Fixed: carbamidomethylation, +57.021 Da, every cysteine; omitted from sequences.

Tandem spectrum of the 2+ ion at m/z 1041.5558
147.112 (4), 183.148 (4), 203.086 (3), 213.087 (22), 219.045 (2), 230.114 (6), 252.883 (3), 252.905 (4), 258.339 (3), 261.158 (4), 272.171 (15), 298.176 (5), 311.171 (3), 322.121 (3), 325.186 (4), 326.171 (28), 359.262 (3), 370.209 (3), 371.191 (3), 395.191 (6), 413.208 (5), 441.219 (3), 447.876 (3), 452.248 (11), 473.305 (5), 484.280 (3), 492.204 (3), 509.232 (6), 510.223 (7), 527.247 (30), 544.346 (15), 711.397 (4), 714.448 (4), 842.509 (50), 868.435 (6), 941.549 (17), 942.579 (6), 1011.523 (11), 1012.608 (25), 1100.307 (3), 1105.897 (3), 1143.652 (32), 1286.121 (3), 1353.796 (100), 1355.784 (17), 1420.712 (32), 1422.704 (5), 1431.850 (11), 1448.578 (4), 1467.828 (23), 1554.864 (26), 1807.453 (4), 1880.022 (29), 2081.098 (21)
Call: AMPDLSNPIMAVGAAVANLVK [0.99]
Monoisotopic mass: 2081.1013 Da | Precursor error: -2.1 ppm | Bond coverage: 12 of 20 | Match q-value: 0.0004 | Species: Nematostella vectensis | Order taken from the database: A1-M2, P3-L5, P8-I9, A11-V12, G13-A14, A15-V16, L19-V20
Ion assignments: 1353.80 y14, 842.51 y9, 1143.65 y12, 527.25 int. PDLSN, 1880.02 y19, 326.17 int. PDL, 1554.86 y16, 1012.61 y11, 1467.83 y15, 213.09 int. PD, 544.35 y5, 473.31 y4, 147.11 y1, 325.19 int. NPI, 714.45 y7, 203.09 b2, 359.26 y3

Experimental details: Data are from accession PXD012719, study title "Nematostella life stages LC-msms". The biological source of the sample is Nematostella vectensis. Enzyme: trypsin. The spectra were recorded on Q Exactive. Multiply charged fragments may be listed at their singly charged m/z, since the data were charge-deconvoluted.